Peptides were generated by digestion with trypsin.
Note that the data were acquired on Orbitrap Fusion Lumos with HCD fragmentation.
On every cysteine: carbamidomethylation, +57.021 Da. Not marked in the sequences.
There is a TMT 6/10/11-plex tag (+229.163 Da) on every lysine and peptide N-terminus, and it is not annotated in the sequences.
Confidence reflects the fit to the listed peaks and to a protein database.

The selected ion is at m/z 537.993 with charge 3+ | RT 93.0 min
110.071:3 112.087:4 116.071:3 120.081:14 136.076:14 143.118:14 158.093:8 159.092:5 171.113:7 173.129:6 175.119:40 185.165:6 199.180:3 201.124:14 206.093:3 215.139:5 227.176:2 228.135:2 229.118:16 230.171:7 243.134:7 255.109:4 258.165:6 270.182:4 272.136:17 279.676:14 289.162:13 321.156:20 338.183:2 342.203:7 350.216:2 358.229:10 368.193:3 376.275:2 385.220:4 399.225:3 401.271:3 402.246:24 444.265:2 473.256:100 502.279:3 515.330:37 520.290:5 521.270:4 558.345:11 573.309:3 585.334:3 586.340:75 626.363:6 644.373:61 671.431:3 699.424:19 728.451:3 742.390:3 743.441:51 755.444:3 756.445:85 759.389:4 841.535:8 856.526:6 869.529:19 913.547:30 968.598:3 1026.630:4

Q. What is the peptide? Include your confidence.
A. QDIIGIVELINR (prob. 0.99)

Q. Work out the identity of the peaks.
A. 175.119 [y1]; 289.162 [y2]; 402.246 [y3]; 515.330 [y4]; 258.165 [y4 2+]; 644.373 [y5]; 743.441 [y6]; 856.526 [y7]; 913.547 [y8]; 1026.630 [y9]; 358.229 [b1]; 473.256 [b2]; 586.340 [b3]; 699.424 [b4]; 756.445 [b5]; 869.529 [b6]; 968.598 [b7]; 158.093 [y1-NH3]; 272.136 [y2-NH3]; 385.220 [y3-NH3]; 626.363 [y5-H2O]; 558.345 [a3]; 671.431 [a4]; 728.451 [a5]; 841.535 [a6]; 143.118 [int. IG-CO]; 171.113 [int. IG]; 199.180 [int. II-CO]; 201.124 [int. DI-CO]; 215.139 [int. EL-CO]; 227.176 [int. II]; 228.135 [int. IN]; 229.118 [int. DI]; 243.134 [int. EL]; 270.182 [int. GIV]; 342.203 [int. DII]; 399.225 [int. DIIG]; 112.087 [immonium R-NH3]; 230.171 [whole tag]

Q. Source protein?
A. GAF (Synpcc7942_1998, Q31LP1), residues 141 to 152.